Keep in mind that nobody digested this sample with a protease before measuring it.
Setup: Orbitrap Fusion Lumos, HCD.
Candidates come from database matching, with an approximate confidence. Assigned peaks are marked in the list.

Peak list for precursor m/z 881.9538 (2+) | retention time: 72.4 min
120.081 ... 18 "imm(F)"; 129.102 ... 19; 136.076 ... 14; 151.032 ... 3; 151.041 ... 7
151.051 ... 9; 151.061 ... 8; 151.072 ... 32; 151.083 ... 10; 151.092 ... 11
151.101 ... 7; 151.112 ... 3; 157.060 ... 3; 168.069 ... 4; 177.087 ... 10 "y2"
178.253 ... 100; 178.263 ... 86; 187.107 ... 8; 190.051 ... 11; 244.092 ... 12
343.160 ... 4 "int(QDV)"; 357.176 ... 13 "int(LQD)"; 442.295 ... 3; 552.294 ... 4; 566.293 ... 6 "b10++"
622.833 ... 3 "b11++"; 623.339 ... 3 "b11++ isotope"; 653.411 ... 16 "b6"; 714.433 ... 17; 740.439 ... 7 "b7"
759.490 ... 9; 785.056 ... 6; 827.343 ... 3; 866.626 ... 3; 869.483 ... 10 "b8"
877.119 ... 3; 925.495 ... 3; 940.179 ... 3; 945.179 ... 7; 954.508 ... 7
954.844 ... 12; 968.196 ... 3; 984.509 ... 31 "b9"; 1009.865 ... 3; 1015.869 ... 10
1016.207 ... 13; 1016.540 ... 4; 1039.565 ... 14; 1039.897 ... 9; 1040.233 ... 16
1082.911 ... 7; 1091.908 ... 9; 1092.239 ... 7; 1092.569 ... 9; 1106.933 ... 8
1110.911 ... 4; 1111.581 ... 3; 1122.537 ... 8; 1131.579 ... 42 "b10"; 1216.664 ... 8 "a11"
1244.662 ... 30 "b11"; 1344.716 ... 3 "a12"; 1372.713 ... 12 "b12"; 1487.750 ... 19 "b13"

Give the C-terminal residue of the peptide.
It is alanine (A).

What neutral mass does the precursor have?
1761.893 Da; that is (m/z − 1.00728) times 2.

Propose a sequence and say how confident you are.
ANIRVVSEDFLQDVSA
Confidence in the match: very strong

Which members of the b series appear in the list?
b6, b7, b8, b9, b10, b11, b12 and b13.

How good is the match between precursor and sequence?
Error +1.9 ppm vs. calculated m/z 881.9521.

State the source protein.
Poly [ADP-ribose] polymerase 1 (PARP1, P09874), residues 449 to 464.